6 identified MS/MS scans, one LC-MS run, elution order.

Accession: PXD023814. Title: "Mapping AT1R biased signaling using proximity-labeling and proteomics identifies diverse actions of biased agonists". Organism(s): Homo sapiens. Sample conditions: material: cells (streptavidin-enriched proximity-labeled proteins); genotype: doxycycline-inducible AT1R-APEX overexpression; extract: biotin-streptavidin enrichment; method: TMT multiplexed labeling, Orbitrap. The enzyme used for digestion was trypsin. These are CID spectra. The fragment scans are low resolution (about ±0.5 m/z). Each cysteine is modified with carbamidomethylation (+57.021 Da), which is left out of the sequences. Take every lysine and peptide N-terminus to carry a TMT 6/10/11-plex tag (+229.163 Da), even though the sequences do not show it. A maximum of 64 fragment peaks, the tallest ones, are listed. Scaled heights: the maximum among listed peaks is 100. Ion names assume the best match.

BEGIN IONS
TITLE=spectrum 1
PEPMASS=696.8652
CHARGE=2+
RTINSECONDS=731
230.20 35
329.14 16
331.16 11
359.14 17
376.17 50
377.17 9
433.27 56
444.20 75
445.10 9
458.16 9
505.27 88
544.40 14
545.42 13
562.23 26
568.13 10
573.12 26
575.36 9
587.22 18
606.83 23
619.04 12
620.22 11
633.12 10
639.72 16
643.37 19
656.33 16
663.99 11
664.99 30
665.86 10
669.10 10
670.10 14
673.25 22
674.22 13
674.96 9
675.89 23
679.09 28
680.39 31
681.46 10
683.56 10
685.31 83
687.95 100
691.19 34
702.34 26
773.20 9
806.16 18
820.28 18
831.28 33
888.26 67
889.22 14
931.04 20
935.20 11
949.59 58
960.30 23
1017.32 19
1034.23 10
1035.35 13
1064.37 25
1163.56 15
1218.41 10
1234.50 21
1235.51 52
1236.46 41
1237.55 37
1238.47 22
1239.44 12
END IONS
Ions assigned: 329.14 is b1, 359.14 is y1-NH3, 376.17 is y1, 377.17 is y1 isotope, 433.27 is y2, 444.20 is b2, 445.10 is b2 isotope, 562.23 is y3, 573.12 is b3, 673.25 is y4-H2O, 687.95 is parent-H2O++, 691.19 is y4, 702.34 is b4, 820.28 is y5, 831.28 is b5, 960.30 is b6, 1017.32 is b7, 1064.37 is y7
Suggested sequence: VDEEEEGK (confidence 0.99)
Modified residues: only the fixed ones | Monoisotopic mass: 1391.7186 Da

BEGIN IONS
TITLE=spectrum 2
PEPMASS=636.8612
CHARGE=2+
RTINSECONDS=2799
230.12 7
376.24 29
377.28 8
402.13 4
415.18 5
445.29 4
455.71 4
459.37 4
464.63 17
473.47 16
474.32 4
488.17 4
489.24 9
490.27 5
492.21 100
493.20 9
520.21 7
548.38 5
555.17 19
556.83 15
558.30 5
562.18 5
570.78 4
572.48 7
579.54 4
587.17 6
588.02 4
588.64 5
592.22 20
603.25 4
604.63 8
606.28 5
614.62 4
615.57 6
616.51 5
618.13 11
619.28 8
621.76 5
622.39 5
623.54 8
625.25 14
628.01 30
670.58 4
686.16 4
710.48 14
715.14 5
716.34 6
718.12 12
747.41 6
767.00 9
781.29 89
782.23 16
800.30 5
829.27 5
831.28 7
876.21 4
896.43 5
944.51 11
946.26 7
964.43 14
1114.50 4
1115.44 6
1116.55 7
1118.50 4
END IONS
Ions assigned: 492.21 is b2, 493.20 is b2 isotope, 555.17 is y5, 628.01 is parent-H2O++, 718.12 is b4, 781.29 is y7, 782.23 is y7 isotope, 831.28 is b5, 896.43 is y8, 944.51 is b6
Suggested sequence: FDPEIIGPR (confidence 0.95)
Modified residues: only the fixed ones | Monoisotopic mass: 1271.7077 Da

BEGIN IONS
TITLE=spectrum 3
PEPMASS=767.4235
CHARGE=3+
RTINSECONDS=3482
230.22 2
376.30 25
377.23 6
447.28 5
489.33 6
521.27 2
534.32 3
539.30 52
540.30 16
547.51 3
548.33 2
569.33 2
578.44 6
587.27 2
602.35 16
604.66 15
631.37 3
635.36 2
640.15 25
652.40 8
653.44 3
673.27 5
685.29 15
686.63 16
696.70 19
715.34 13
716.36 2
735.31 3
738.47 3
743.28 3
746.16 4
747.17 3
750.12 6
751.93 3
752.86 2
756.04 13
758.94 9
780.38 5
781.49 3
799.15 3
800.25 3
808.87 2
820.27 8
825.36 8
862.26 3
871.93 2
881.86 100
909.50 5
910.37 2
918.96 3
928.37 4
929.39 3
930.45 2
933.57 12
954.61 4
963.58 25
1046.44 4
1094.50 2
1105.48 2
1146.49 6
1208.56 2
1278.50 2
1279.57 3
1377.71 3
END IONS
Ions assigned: 376.30 is y1, 377.23 is y1 isotope, 521.27 is y2-H2O, 539.30 is y2, 540.30 is y2 isotope, 604.66 is b8++, 635.36 is y3-NH3, 640.15 is b9++, 652.40 is y3, 653.44 is y3 isotope, 696.70 is b10++, 751.93 is b11-H2O++, 780.38 is y4, 781.49 is y4 isotope, 881.86 is b13++, 909.50 is y5, 910.37 is y5 isotope, 1094.50 is b7
Suggested sequence: ETYNTQQLALEQLYK (confidence 0.99)
Modified residues: only the fixed ones | Monoisotopic mass: 2299.2466 Da

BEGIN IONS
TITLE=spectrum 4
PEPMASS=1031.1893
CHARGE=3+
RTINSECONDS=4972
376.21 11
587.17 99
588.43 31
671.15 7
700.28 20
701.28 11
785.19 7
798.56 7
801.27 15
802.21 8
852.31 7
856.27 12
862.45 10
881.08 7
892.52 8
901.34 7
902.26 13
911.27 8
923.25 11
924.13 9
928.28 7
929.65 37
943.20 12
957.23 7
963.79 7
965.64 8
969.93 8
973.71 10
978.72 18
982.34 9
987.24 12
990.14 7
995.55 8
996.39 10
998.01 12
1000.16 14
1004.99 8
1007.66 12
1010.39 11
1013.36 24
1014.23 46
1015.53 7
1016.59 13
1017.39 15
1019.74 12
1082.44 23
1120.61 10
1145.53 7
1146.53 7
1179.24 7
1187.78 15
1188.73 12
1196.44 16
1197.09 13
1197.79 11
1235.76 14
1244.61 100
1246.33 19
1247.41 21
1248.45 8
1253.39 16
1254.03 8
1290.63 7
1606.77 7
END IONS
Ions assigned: 587.17 is y5, 671.15 is b4, 700.28 is y6, 701.28 is y6 isotope, 785.19 is b5, 801.27 is y7, 802.21 is y7 isotope, 856.27 is b6, 892.52 is b15-H2O++, 901.34 is b15++, 911.27 is y8-H2O, 923.25 is y16++, 929.65 is y8, 943.20 is b7 or b16-H2O++, 973.71 is y17++, 1013.36 is b8-NH3, 1016.59 is b17-H2O++, 1082.44 is b18++, 1196.44 is b20++, 1244.61 is b21-H2O++ or b21-NH3++, 1246.33 is b10, 1253.39 is b21++, 1290.63 is y11
Suggested sequence: ELAQNASSDTPM[Oxidation]DPVTFIQTLPSDLR (confidence 0.90)
Modified residues: oxidation on M12 | Monoisotopic mass: 3090.5382 Da

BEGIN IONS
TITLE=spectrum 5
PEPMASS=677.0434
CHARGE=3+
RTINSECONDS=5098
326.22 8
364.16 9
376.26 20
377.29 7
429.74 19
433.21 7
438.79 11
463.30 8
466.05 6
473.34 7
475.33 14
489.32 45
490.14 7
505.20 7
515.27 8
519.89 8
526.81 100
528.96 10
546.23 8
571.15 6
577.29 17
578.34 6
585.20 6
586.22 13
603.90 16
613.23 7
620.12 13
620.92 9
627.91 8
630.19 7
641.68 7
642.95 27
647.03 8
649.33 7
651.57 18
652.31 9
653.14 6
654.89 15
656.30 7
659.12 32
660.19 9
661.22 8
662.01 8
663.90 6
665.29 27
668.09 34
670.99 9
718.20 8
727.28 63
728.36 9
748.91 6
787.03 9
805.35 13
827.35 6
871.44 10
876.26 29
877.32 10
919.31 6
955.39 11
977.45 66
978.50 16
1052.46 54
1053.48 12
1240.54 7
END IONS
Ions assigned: 364.16 is y6++, 438.79 is b6++, 489.32 is b7++, 515.27 is y4, 526.81 is y9++, 571.15 is b3, 577.29 is y10++, 586.22 is b9-H2O++, 603.90 is y11-H2O++, 630.19 is y5, 642.95 is b10-H2O++, 652.31 is b10++, 656.30 is y12++, 670.99 is parent-H2O+++, 718.20 is b4, 727.28 is y6, 728.36 is y6 isotope, 748.91 is b12-H2O++, 805.35 is b5, 871.44 is b14++, 876.26 is b6, 877.32 is b6 isotope, 955.39 is y8, 977.45 is b7, 978.50 is b7 isotope, 1052.46 is y9, 1053.48 is y9 isotope
Suggested sequence: ILDFSATPDLPDQVLR (confidence 0.99)
Modified residues: only the fixed ones | Monoisotopic mass: 2028.1094 Da

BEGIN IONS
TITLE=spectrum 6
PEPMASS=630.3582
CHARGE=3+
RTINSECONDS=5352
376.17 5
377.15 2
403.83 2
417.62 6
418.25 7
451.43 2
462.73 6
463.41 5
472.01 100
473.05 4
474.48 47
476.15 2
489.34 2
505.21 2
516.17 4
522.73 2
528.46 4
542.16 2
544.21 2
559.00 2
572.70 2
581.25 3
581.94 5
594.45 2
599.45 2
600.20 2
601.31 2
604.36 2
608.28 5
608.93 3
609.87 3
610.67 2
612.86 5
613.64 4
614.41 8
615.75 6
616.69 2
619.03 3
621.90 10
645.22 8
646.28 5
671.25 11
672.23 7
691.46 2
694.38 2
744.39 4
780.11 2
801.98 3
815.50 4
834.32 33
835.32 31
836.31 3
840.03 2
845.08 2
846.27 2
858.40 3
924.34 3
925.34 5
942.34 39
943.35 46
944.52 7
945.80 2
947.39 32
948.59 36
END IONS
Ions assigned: 472.01 is y8++, 474.48 is b7++, 516.17 is y4, 645.22 is y5, 671.25 is b5, 744.39 is y6, 834.32 is b6, 942.34 is y8, 947.39 is b7
Suggested sequence: IAAADYIPTVEDILR (confidence 0.99)
Modified residues: only the fixed ones | Monoisotopic mass: 1888.0509 Da